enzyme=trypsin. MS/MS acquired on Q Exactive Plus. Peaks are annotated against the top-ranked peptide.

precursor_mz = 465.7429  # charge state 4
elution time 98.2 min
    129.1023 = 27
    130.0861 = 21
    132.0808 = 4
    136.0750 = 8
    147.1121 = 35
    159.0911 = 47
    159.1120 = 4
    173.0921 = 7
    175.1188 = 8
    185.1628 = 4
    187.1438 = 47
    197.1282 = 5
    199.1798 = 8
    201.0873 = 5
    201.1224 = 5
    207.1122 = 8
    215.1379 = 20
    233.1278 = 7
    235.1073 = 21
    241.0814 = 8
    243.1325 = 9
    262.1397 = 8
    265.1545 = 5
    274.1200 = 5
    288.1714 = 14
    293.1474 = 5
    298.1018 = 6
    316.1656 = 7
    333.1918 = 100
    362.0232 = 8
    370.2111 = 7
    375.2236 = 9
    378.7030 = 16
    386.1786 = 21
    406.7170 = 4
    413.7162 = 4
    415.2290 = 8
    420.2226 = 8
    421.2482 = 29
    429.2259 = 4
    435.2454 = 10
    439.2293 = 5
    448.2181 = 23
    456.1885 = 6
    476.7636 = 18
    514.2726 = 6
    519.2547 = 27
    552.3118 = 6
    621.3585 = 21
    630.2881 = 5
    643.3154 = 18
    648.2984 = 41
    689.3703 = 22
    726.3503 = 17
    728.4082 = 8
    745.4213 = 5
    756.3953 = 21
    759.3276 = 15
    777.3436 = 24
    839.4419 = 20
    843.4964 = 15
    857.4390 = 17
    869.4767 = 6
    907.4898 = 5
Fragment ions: 129.10 = y1-H2O, 130.09 = y1-NH3, 147.11 = y1, 159.09 = immonium W, 173.09 = internal EA-CO, 187.14 = internal LT-CO, 197.13 = internal LT-H2O, 201.09 = internal EA, 215.14 = internal LT, 243.13 = internal EL, 316.17 = y2-NH3, 333.19 = y2, 378.70 = b6 2+, 386.18 = b3, 435.25 = b7 2+, 448.22 = y3, 476.76 = b8-H2O 2+, 514.27 = b4, 519.25 = y4, 630.29 = y5-H2O, 643.32 = b5, 648.30 = y5, 728.41 = a6, 756.40 = b6, 759.33 = y6-H2O, 777.34 = y6, 869.48 = b7
Proposed peptide: RNDKELLTLEEADWK
Chance of being right: 99%
Close rivals: none in contention
Modifications: none
Chemical formula: C81H130N22O28
Calculated mass: 1858.9425 Da
Precursor error: +0.0 ppm
Backbone bonds with an ion: 11 of 14
Precursor neutral mass: 1858.942 Da